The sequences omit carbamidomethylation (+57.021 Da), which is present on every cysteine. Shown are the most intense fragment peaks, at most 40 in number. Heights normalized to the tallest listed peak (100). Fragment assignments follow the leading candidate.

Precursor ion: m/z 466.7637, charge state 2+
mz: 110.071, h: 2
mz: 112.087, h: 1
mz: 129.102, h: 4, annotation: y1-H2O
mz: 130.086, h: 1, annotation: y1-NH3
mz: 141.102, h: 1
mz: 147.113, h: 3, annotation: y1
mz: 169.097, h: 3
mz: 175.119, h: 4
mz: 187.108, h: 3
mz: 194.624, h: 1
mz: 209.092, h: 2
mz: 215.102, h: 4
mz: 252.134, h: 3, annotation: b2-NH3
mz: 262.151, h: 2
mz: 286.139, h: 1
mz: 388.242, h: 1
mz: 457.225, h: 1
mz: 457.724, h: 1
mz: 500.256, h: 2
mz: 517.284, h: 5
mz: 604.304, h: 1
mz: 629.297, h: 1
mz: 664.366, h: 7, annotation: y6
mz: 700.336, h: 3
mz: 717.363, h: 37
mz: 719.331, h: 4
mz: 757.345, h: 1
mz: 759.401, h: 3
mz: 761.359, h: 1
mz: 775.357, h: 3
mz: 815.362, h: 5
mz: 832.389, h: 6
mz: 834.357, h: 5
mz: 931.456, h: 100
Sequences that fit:
- [Delta:H(2)C(2)]-NKPGVYTK (40%)
Neutral mass: 931.513 Da

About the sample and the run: The material is from Nicotiana benthamiana. Recorded for this sample: material: leaf nuclear fractions and isolated Cajal bodies; extract: fluorescence-activated sorted nuclei and particles, crosslink reversed; method: label-free, Orbitrap Exploris 480, top20 HCD; pooled peak list. Cleaved with trypsin. Peaks come from MaxQuant's processed lists, in which most multiply charged fragments are given as 1+.